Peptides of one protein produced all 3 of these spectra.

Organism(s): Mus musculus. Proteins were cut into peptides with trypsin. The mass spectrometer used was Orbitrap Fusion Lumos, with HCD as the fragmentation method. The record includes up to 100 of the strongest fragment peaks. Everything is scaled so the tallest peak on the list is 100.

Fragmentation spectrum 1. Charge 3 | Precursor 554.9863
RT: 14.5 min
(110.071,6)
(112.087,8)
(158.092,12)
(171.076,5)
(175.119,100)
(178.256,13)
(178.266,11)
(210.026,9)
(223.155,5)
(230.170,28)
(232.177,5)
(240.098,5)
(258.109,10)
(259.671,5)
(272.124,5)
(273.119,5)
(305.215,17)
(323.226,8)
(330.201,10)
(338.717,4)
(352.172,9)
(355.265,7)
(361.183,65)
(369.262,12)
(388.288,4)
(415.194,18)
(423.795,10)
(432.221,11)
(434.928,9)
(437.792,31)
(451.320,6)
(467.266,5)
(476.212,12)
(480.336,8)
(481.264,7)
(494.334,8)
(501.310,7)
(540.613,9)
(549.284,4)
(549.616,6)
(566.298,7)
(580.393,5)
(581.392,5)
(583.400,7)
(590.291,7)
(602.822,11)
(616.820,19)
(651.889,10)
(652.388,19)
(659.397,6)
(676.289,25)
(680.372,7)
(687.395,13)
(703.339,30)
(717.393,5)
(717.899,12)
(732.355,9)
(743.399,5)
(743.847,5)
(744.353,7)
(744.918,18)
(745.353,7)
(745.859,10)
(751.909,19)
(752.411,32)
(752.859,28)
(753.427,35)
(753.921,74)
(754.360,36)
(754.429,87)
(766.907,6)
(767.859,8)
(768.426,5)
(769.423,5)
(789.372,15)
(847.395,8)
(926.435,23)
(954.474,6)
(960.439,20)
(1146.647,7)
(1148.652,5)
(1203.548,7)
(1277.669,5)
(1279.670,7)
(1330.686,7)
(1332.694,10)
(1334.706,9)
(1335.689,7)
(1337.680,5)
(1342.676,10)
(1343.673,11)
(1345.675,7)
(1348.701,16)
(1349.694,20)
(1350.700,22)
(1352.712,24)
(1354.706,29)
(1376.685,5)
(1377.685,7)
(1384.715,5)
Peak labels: y1 175.119, y3 361.183, y4 476.212, y6 676.289, y7 789.372, y8 926.435, b1 2+ 369.262, b2 2+ 437.792, b3 2+ 494.334, b6 2+ 651.889, b8 2+ 744.918, y1-NH3 158.092, y2-NH3 273.119, imm H 110.071, imm R-NH3 112.087, whole tag 305.215
Possible peptides:
  [+304.2071]-K[+304.2071]HIAEDADR [high]

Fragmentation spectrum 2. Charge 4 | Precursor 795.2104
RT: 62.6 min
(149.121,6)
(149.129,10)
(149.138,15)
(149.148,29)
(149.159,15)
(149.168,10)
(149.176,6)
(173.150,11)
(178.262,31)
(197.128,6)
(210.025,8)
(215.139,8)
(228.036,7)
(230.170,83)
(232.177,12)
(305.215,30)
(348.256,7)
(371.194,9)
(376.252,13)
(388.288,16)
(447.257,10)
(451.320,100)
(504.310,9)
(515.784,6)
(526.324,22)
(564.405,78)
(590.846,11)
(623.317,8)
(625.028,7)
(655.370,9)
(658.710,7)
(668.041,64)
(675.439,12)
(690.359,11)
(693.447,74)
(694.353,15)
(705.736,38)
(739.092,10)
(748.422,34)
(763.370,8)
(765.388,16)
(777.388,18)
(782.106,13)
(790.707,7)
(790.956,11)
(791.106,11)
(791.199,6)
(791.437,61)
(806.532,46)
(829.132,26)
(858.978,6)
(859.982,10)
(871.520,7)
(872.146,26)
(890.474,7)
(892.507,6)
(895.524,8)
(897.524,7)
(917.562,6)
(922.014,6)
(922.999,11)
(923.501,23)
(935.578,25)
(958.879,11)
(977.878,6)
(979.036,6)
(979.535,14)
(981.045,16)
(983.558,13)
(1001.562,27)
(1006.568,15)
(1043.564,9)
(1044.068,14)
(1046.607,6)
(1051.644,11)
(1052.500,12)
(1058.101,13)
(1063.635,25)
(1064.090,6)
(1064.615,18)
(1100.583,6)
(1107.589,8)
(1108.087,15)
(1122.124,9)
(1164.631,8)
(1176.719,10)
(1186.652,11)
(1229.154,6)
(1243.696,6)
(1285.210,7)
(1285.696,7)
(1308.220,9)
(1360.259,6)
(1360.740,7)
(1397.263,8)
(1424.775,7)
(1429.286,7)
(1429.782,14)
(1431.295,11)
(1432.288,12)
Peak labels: y1 451.320, y2 564.405, y3 693.447, y4 806.532, y5 935.578, y6 1063.635, y7 1176.719, y12 2+ 1064.090, b1 376.252, b2 504.310, b4 1051.644, b4 2+ 526.324, b5 2+ 590.846, b6 2+ 655.370, b7 2+ 871.520, b8 3+ 625.028, b9 2+ 1001.562, b9 3+ 668.041, b10 2+ 1058.101, b10 3+ 705.736, b11 2+ 1122.124, b11 3+ 748.422, b12 2+ 1186.652, b12 3+ 791.437, b13 3+ 829.132, b14 3+ 872.146, y3-H2O 675.439, y5-H2O 917.562, y6-NH3 1046.607, a1 348.256, parent-H2O 4+ 790.707, parent-NH3 4+ 790.956, internal-EIQ 371.194, whole tag 305.215
Possible peptides:
  [+304.2071]-AQK[+304.2071]DEEK[+304.2071]MEIQEIQ[+0.9840]LK[+304.2071] [high]

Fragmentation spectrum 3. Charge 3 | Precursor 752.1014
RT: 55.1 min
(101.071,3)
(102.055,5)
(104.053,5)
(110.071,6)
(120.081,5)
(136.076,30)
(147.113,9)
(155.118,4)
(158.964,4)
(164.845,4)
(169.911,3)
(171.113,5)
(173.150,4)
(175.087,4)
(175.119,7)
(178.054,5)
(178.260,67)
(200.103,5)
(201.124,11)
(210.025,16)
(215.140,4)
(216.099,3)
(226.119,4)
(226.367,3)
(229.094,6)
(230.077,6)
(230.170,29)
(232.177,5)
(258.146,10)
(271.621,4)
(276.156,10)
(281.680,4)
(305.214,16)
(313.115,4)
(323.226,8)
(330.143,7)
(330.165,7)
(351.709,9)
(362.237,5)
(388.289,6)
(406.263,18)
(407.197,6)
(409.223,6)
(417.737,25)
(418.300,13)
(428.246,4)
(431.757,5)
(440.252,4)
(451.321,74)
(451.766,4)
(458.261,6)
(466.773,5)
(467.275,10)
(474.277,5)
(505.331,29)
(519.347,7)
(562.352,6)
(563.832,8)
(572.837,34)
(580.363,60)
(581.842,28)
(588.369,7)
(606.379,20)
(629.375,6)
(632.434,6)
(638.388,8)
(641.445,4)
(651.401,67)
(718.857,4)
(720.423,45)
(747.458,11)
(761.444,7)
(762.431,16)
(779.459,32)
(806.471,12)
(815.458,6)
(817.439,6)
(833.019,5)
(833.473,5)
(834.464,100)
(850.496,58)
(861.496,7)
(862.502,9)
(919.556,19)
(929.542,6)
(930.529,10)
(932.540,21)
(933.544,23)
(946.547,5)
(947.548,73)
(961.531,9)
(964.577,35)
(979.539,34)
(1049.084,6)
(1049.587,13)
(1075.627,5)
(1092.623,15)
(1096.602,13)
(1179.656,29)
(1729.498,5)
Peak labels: y1 451.321, y2 580.363, y3 651.401, y4 779.459, y5 850.496, y6 979.539, y7 1092.623, y8 1179.656, b2 201.124, b8 2+ 581.842, b9 2+ 638.388, y2-H2O 562.352, y2-H2O 2+ 281.680, y4-H2O 761.444, y4-NH3 762.431, y5-NH3 833.473, y6-H2O 961.531, b8-H2O 2+ 572.837, b9-H2O 2+ 629.375, internal-TNN 330.143, internal-SLE 330.165, imm Q 101.071, imm E 102.055, whole tag 305.214
Possible peptides:
  TVTNNLK[+304.2071]SLEAQAEK[+304.2071] [high]

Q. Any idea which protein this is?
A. Tropomyosin alpha-1 chain (Tpm1, P58771).

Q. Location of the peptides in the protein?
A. AQKDEEKMEIQEIQLK (134-149), KHIAEDADR (152-160), TVTNNLKSLEAQAEK (199-213).

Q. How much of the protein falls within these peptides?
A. 14%, that is 40 of 284 residues.